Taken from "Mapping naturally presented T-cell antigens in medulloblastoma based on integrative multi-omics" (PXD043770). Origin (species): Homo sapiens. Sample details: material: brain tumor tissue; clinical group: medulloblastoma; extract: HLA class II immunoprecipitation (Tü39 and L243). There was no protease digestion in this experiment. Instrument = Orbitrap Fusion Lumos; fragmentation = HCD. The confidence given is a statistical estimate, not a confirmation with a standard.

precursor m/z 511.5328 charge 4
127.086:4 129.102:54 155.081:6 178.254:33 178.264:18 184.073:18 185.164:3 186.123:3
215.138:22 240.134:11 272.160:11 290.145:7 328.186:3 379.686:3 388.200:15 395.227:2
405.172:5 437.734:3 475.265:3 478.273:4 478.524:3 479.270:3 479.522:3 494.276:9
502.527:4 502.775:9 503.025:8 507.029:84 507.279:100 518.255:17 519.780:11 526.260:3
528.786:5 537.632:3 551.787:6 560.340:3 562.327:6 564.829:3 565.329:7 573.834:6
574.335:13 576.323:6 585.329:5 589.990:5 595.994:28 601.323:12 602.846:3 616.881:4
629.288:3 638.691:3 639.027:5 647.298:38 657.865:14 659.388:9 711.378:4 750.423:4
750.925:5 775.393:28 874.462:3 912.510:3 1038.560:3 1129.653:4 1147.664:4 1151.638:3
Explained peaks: 290.145 -> y_2 +RD | 405.172 -> y_3 +D | 518.255 -> y_4 +L | 647.298 -> y_5 +E | 775.393 -> y_6 +K | 388.200 -> y_6^2 | 874.462 -> y_7 +V | 437.734 -> y_7^2 | 494.276 -> y_8^2 +L | 551.787 -> y_9^2 +D | 601.323 -> y_10^2 +V | 657.865 -> y_11^2 +I | 750.423 -> y_13^2 +GK | 595.994 -> y_16^3 +GTQ | 638.691 -> y_17^3 +K | 479.270 -> y_17^4 | 528.786 -> b_10^2 | 585.329 -> b_11^2 +L | 629.288 -> y_5-18 | 379.686 -> y_6-17^2 | 240.134 -> b_2-18 | 526.260 -> b_5-18 | 711.378 -> b_7-18 | 1038.560 -> b_10-18 | 519.780 -> b_10-18^2 | 1151.638 -> b_11-18 | 576.323 -> b_11-18^2 | 507.029 -> precursor-18^4 | 507.279 -> precursor-17^4 | 186.123 -> int(KG) | 328.186 -> int(IVD) | 479.522 -> y_17^4 isotope | 639.027 -> y_17^3 isotope | 750.925 -> y_13^2 isotope
Sequences that fit:
1) EKGTQGKIVDLVKELDRD, probability 0.99
PTMs: none | Molecular formula: C87H151N25O31 | Monoisotopic mass: 2042.1008 Da | Precursor mass error: +0.6 ppm | Explained intensity: 62% | Backbone bonds with an ion: 13 of 17 | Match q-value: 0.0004 | Organism: Homo sapiens | Residues whose order the peaks leave open: G3-Q5, G6-K7, R17-D18